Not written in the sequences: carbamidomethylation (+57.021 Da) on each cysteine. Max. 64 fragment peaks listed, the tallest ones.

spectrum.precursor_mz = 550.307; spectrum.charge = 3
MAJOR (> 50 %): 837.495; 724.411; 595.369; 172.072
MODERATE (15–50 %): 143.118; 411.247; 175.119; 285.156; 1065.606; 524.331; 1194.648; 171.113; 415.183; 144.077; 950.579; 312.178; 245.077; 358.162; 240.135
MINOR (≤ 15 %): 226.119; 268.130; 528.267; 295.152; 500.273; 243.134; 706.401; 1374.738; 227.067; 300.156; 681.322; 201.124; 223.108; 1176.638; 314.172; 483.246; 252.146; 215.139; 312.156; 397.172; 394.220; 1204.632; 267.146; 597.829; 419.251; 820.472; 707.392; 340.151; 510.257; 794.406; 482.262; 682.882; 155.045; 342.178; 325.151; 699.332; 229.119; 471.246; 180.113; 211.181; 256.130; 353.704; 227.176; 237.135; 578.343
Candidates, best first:
* NGIGIEDILEAIVHR [0.99]
PTMs: none; Formula: C72H121N21O23; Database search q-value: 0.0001; Source protein: Elongation factor 4 (lepA, Q8RFD1); Organism: Fusobacterium nucleatum; Measured neutral mass: 1647.899 Da; Stretches of unproven order: N1-G2
Peak identities: y1 = 175.12, y2 = 312.18, y3 = 411.25, y4 = 524.33, y5 = 595.37, y6 = 724.41, y7 = 837.50, y7++ = 419.25, y8 = 950.58, y9 = 1065.61, y10 = 1194.65, y10++ = 597.83, y12++ = 682.88, b2 = 172.07, b3 = 285.16, b4 = 342.18, b7 = 699.33, y2-NH3 = 295.15, y3-NH3 = 394.22, y5-NH3 = 578.34, y6-H2O = 706.40, y6-H2O++ = 353.70, y7-NH3 = 820.47, y10-H2O = 1176.64, b2-NH3 = 155.05, b3-H2O = 267.15, b3-NH3 = 268.13, b4-NH3 = 325.15, b7-H2O = 681.32, b8-H2O = 794.41, a2 = 144.08, GI-CO internal = 143.12, GI internal = 171.11, DI-CO internal = 201.12, IE-CO internal = 215.14, ED-H2O internal = 227.07, IL internal = 227.18, DI internal = 229.12, VH internal = 237.14, IE internal = 243.13, ED internal = 245.08, GIE internal = 300.16, LEA internal = 314.17, IED-H2O internal = 340.15, IED internal = 358.16, GIED internal = 415.18, IEDI internal = 471.25

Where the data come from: The sample derives from Fusobacterium nucleatum subsp. nucleatum ATCC 23726. Sample conditions: strain: ATCC 23726; material: cells; genome: NZ_CP028109.1. The proteins had been digested by trypsin. Fragmentation by HCD; spectra measured on Orbitrap Fusion.